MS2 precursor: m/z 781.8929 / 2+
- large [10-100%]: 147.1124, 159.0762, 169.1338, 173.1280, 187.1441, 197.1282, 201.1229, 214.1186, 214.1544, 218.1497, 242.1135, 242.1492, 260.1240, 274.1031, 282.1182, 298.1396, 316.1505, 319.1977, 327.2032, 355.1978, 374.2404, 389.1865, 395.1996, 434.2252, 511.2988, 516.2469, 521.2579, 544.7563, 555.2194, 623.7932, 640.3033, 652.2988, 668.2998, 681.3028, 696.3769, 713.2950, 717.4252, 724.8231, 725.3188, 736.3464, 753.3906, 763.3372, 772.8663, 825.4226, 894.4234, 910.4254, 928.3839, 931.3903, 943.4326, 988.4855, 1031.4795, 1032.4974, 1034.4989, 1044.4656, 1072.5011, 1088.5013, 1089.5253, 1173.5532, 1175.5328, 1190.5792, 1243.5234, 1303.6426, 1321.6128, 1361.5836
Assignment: TGTITTYENAHNLK
Chance of being right: 99%
Not ruled out: none
Mods: none
Chemical formula: C67H107N19O24
Precursor error: -1.5 ppm
Intensity explained: 36%
Residues the ladder does not order: T1-G2, N9-A10
Fragment assignments: 147.1124 = y1 | 374.2404 = y3 | 511.2988 = y4 | 696.3769 = y6 | 825.4226 = y7 | 988.4855 = y8 | 1089.5253 = y9 | 1190.5792 = y10 | 159.0762 = b2 | 260.1240 = b3 | 652.2988 = b12++ | 1072.5011 = y9-NH3 | 1173.5532 = y10-NH3 | 242.1135 = b3-H2O | 355.1978 = b4-H2O

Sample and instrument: Recorded for this sample: organism: Dichocoenia stokesii; material: coral nubbin (tissue with skeleton). Digestion enzyme: trypsin. Spectra from Orbitrap Fusion Lumos.